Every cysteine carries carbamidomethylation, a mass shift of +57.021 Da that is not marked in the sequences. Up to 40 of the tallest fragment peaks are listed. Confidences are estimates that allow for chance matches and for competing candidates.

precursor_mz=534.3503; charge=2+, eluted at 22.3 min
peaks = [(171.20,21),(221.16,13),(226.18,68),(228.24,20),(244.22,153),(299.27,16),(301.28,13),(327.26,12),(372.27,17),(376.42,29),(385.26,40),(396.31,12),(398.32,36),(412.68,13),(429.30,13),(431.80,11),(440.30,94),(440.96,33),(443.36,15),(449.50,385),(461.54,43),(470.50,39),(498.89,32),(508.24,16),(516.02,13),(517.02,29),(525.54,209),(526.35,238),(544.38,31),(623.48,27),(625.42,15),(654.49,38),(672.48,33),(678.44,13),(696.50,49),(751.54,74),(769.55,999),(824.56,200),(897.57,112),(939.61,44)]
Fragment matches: y(2) 244.22 | y(3) 372.27 | y(4) 443.36 | y(5) 544.38 | y(6) 672.48 | y(7) 769.55 | y(7)^2+ 385.26 | y(8) 897.57 | y(8)^2+ 449.50 | y(9)^2+ 498.89 | b(2) 171.20 | b(3) 299.27 | b(4) 396.31 | b(6) 625.42 | b(7) 696.50 | b(8) 824.56 | y(2)-H2O 226.18 | y(6)-H2O 654.49 | y(7)-H2O 751.54 | y(7)-H2O^2+ 376.42 | y(8)-H2O^2+ 440.30 | b(7)-H2O 678.44 | prec-H2O^2+ 525.54
ID: AVKPKTAKPK
Estimated probability: 99%
Formula: C49H90N14O12
Monoisotopic mass: 1066.6863 Da
Cleavages seen: 8 of 9
Precursor neutral mass: 1066.686 Da
Residues whose order the peaks leave open: P9-K10

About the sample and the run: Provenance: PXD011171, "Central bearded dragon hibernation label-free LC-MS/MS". Species: Pogona vitticeps. Proteolytic enzyme: trypsin. The mass spectrometer was Orbitrap Fusion Lumos. Fragment masses are of low resolution, good to about 0.5 m/z.